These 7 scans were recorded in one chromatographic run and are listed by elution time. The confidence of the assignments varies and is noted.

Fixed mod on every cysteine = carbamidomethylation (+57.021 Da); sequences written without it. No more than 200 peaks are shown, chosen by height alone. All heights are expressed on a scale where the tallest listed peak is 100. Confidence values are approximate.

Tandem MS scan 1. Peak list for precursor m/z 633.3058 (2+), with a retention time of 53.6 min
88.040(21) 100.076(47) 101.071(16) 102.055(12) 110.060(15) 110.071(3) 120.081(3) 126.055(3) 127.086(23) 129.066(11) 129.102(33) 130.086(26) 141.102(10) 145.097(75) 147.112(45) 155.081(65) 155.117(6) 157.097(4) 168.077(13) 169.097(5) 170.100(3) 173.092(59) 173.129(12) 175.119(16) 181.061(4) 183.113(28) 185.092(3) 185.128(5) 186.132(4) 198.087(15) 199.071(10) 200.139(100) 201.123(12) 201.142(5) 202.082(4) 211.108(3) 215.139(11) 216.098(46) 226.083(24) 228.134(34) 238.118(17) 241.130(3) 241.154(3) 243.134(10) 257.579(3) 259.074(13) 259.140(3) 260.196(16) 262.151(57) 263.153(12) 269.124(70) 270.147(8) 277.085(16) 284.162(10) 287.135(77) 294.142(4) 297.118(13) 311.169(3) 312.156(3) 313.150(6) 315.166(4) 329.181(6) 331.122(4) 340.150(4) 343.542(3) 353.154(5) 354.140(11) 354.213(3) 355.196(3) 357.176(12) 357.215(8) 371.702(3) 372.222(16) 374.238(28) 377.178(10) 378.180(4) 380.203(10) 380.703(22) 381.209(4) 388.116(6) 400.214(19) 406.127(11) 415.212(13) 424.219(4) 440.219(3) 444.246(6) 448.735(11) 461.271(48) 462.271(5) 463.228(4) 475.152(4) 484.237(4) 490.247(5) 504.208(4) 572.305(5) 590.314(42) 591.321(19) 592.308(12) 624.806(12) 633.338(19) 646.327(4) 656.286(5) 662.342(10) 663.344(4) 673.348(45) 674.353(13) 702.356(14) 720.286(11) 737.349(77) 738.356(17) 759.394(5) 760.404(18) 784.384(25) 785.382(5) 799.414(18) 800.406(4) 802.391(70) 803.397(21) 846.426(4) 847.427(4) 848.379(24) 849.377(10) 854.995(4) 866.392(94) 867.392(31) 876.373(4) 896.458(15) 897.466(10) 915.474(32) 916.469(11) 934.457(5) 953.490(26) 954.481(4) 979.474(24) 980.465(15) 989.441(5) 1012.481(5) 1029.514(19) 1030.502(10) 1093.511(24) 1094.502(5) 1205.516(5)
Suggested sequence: ATNLEM(ox)ESNLK
Confidence: 99%
PTMs: oxidation on M6
Molecular formula: C51H88N14O21S
Share of listed intensity explained: 63%
Bond coverage: 9 of 10
Species: Glycine max
Order taken from the database: A1-T2
Peaks accounted for: 102.055 (imm. E), 129.102 (y1-H2O), 130.086 (y1-NH3), 145.097 (a2), 147.112 (y1), 155.081 (b2-H2O), 173.092 (b2), 198.087 (internal TN-H2O), 200.139 (internal NL-CO), 201.142 (internal NL-CO 13C), 202.082 (internal SN), 215.139 (internal LE-CO), 216.098 (internal TN), 228.134 (internal NL), 243.134 (internal LE), 259.074 (internal EM(ox)-H2O), 259.140 (a3), 260.196 (y2), 269.124 (b3-H2O), 277.085 (internal EM(ox)), 287.135 (b3), 311.169 (internal TNL-H2O), 315.166 (internal SNL), 329.181 (internal TNL), 331.122 (internal ESN), 357.176 (internal NLE), 357.215 (y3-NH3), 372.222 (a4), 374.238 (y3), 388.116 (internal EM(ox)E-H2O), 400.214 (b4), 406.127 (internal EM(ox)E), 444.246 (y4-NH3), 461.271 (y4), 462.271 (y4 13C), 504.208 (internal NLEM(ox)), 572.305 (y5-H2O), 590.314 (y5), 591.321 (y5 13C), 673.348 (y6-CH4SO), 674.353 (y6-CH4SO 13C), 737.349 (y6), 738.356 (y6 13C), 802.391 (y7-CH4SO), 803.397 (y7-CH4SO 13C), 848.379 (y7-H2O), 849.377 (y7-H2O 13C), 866.392 (y7), 867.392 (y7 13C), 915.474 (y8-CH4SO), 916.469 (y8-CH4SO 13C), 979.474 (y8), 1029.514 (y9-CH4SO), 1093.511 (y9)

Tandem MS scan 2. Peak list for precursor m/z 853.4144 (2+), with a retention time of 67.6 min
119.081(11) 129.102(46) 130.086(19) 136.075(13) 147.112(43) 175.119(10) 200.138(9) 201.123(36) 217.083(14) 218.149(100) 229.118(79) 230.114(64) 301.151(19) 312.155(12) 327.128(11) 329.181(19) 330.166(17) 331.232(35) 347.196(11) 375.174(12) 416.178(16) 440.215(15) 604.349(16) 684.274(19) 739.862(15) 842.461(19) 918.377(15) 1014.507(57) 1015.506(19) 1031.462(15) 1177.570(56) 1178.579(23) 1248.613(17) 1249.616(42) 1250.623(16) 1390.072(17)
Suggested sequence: LDTQAYGDHTCIIAK
Confidence: 99%
PTMs: only the fixed ones
Molecular formula: C73H116N20O25S
Share of listed intensity explained: 78%
Bond coverage: 10 of 14
Order taken from the database: L1-D2, G7-D8, H9-T10, C11-I12
Peaks accounted for: 129.102 (y1-H2O), 130.086 (y1-NH3), 136.075 (imm. Y), 147.112 (y1), 200.138 (y2-H2O), 201.123 (a2), 217.083 (internal DT), 218.149 (y2), 229.118 (b2), 230.114 (internal TQ), 301.151 (internal TQA), 312.155 (b3-H2O), 330.166 (b3), 331.232 (y3), 416.178 (internal DTQA), 440.215 (b4-H2O), 604.349 (y5), 842.461 (y7), 1014.507 (y9), 1015.506 (y9 13C), 1177.570 (y10), 1178.579 (y10 13C), 1248.613 (y11)

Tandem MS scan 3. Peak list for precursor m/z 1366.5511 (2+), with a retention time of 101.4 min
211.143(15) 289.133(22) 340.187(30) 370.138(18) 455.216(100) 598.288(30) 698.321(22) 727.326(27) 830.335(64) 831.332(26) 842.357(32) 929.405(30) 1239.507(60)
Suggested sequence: AGSGDPLEDFCETNPADEECKVYE
Confidence: 60%
Alternative assignments: another sequence or form (confidence 40%)
Peaks accounted for: 211.143 (internal PL), 289.133 (internal CK), 340.187 (internal PLE), 370.138 (b5-H2O), 455.216 (internal DPLE), 598.288 (b7), 698.321 (y5), 727.326 (b8), 842.357 (b9), 1239.507 (y10)

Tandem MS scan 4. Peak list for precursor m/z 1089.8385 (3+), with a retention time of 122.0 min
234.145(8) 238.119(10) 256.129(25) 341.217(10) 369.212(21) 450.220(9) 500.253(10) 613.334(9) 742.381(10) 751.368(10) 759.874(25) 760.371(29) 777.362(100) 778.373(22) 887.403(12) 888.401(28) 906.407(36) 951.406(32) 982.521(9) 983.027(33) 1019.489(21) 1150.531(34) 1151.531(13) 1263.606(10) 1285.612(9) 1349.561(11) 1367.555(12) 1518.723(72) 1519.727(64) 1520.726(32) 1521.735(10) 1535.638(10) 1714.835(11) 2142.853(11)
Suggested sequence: LM(ox)DYGFHAPTMSWPVPGTLMIEPTESESK
Confidence: 90%
PTMs: oxidation on M2
Molecular formula: C146H219N33O46S3
Share of listed intensity explained: 88%
Bond coverage: 11 of 28
Order taken from the database: L1-A8, P9-S12, P14-V15, P16-T18, P23-E25, S26-E27, S28-K29
Peaks accounted for: 234.145 (y2), 238.119 (internal PGT-H2O), 256.129 (internal PGT), 369.212 (internal PGTL), 450.220 (y4), 500.253 (internal PGTLM), 613.334 (internal PGTLMI), 751.368 (y14-NH3++), 759.874 (y14++), 760.371 (y14++ 13C), 777.362 (y7), 887.403 (b8-CH4SO), 888.401 (y8-H2O), 906.407 (y8), 951.406 (b8), 1019.489 (y9), 1150.531 (y10), 1151.531 (y10 13C), 1263.606 (y11), 1285.612 (b23-H2O++), 1349.561 (b12-H2O), 1367.555 (b12), 1518.723 (y14), 1519.727 (y14 13C), 1520.726 (y14 13C2), 1521.735 (y14 13C3), 1535.638 (b13-H2O), 1714.835 (y16)

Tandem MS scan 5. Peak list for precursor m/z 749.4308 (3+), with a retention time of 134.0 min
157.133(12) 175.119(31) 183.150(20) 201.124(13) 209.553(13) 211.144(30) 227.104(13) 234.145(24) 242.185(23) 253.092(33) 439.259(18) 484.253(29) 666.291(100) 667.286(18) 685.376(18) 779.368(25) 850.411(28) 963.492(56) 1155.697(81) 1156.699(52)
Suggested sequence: HDVDAQIALKPLIDLAISVSK
Confidence: 90%
PTMs: none
Molecular formula: C101H172N26O31
Share of listed intensity explained: 76%
Bond coverage: 7 of 20
Species: Glycine max
Order taken from the database: H1-D2, V3-Q6, P11-V19, S20-K21
Peaks accounted for: 183.150 (internal PL-CO), 201.124 (internal IS), 211.144 (internal PL), 234.145 (y2), 242.185 (internal LK), 253.092 (b2), 666.291 (b6), 779.368 (b7), 850.411 (b8), 963.492 (b9), 1155.697 (y11), 1156.699 (y11 13C)

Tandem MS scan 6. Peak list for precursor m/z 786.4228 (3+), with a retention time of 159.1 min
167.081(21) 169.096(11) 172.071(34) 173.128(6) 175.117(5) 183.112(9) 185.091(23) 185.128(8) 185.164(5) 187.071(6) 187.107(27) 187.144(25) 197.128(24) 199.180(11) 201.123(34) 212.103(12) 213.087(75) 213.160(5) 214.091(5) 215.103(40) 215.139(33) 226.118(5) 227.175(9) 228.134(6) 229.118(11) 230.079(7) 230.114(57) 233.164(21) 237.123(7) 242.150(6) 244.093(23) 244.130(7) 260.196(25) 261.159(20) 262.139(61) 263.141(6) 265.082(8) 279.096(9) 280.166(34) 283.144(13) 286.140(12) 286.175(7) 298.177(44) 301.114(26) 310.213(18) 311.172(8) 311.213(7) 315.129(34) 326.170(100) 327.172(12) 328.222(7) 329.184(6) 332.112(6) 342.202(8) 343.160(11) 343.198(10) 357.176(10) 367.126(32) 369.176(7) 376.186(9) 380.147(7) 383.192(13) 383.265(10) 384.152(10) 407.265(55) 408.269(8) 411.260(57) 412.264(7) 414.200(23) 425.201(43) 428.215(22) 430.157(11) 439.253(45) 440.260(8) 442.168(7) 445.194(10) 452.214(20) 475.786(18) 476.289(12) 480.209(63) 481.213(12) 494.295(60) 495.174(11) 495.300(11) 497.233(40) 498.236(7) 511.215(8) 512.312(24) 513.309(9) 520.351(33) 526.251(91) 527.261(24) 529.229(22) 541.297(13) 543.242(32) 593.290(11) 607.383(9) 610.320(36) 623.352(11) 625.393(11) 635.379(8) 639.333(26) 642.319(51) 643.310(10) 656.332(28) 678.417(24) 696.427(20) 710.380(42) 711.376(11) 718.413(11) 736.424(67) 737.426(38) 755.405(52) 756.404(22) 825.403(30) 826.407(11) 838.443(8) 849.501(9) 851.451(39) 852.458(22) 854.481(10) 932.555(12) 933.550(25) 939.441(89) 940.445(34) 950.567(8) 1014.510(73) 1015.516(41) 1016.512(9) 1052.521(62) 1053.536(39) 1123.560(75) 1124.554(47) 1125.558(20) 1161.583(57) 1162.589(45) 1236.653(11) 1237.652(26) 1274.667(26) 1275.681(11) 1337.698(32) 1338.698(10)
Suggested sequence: GNPDLIPSLLTLALNDALTYDK
Confidence: 99%
PTMs: none
Molecular formula: C106H173N25O35
Share of listed intensity explained: 42%
Bond coverage: 15 of 21
Order taken from the database: G1-N2, P3-D4, P7-L10, D21-K22
Peaks accounted for: 172.071 (b2), 244.130 (y2-H2O), 262.139 (y2), 263.141 (y2 13C), 280.166 (internal IPS-H2O), 286.175 (internal TLA), 298.177 (internal IPS), 301.114 (internal NDA), 310.213 (internal LLT-H2O), 326.170 (internal PDL), 327.172 (internal PDL 13C), 328.222 (internal LLT), 342.202 (internal DLI), 343.160 (internal LND), 367.126 (b4-NH3), 380.147 (internal TYD), 384.152 (b4), 411.260 (internal LIPS), 412.264 (internal LIPS 13C), 414.200 (internal ALND), 425.201 (y3), 439.253 (internal PDLI), 440.260 (internal PDLI 13C), 480.209 (b5-NH3), 481.213 (b5-NH3 13C), 497.233 (b5), 498.236 (b5 13C), 512.312 (internal PSLLT), 526.251 (y4), 593.290 (b6-NH3), 610.320 (b6), 625.393 (internal PSLLTL), 639.333 (y5), 710.380 (y6), 825.403 (y7), 826.407 (y7 13C), 939.441 (y8), 940.445 (y8 13C), 1052.521 (y9), 1123.560 (y10), 1124.554 (y10 13C), 1125.558 (y10 13C2), 1236.653 (y11), 1337.698 (y12), 1338.698 (y12 13C)

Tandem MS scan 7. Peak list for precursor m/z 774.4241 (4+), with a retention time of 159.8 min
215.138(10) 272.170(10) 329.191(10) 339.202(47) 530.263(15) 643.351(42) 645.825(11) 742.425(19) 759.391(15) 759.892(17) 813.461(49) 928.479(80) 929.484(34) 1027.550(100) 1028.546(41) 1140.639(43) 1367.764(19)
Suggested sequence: HAM(ox)EIIHLLTDLNPIQVIVDAVINSGPR
Confidence: 90%
PTMs: oxidation on M3
Molecular formula: C137H228N38O41S
Share of listed intensity explained: 100%
Bond coverage: 12 of 27
Order taken from the database: H1-D11, L12-N13, P14-I15, Q16-V17, N24-S25, P27-R28
Peaks accounted for: 215.138 (internal LT), 272.170 (y2), 329.191 (y3), 339.202 (internal PIQ), 530.263 (y5), 643.351 (y6), 645.825 (b11++), 742.425 (y7), 759.391 (b13++), 759.892 (b13++ 13C), 813.461 (y8), 928.479 (y9), 929.484 (y9 13C), 1027.550 (y10), 1028.546 (y10 13C), 1140.639 (y11), 1367.764 (y13)

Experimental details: Species of origin: Glycine max. Leaf protein extracted with a plant total protein kit after methanol/acetone washes, tryptic digestion, shotgun LC-MS/MS on Orbitrap, Mascot search against soybean RefSeq. Sample details: material: leaf; setting: growth chamber, vermiculite; time: 28 days after planting. The enzyme used for digestion was trypsin. Source instrument: Q Exactive HF.